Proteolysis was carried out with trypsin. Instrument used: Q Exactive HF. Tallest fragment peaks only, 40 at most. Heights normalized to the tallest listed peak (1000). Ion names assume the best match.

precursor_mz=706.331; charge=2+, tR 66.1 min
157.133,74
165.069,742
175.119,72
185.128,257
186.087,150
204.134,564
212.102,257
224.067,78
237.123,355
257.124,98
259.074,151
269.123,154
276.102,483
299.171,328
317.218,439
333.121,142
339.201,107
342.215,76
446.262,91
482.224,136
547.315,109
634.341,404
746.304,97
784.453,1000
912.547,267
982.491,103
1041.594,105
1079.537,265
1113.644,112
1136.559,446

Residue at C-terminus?
K = lysine.

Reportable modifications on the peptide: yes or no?
Yes, the following: oxidation on M1.

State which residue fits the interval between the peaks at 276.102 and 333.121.
Delta = 57.019; match: glycine (G) (residue mass 57.021).

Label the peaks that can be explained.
{"204.134": "y2", "317.218": "y3", "446.262": "y4", "547.315": "y5", "634.341": "y6", "982.491": "y9", "1079.537": "y10", "1136.559": "y11", "276.102": "b2", "333.121": "b3", "212.102": "b2-CH4SO", "259.074": "b2-NH3", "269.123": "b3-CH4SO", "186.087": "int(QG)"}

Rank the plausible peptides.
M(ox)QGPNYASTEIGK - 0.99

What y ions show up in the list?
y2, y3, y4, y5, y6, y9, y10 and y11.